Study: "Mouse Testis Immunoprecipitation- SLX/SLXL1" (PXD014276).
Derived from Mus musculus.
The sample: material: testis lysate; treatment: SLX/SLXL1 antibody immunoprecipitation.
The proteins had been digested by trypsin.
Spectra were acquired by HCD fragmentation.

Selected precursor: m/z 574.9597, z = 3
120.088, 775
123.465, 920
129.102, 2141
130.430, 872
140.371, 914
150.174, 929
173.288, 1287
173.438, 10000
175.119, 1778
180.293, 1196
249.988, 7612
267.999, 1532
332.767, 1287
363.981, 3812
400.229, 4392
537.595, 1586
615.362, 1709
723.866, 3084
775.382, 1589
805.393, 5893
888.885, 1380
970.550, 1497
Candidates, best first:
* IYERPSTTC(cam)SKPQR (fairly high)
Modifications: carbamidomethylation on C9
Elemental formula: C72H119N23O24S
Error: +3.1 ppm
Explained intensity: 33%
Bonds covered: 6 of 13
From protein: Katanin p80 WD40 repeat-containing subunit B1 (Katnb1, Q8BG40)
Location: 336-349
Organism: Mus musculus
Precursor neutral mass: 1721.857 Da
Order not fixed by the main ion series: E3-T8, S10-K11, P12-Q13
Fragment matches: 175.119 is y1, 400.229 is y3, 615.362 is y5, 723.866 is y12^2, 775.382 is y6, 805.393 is y13^2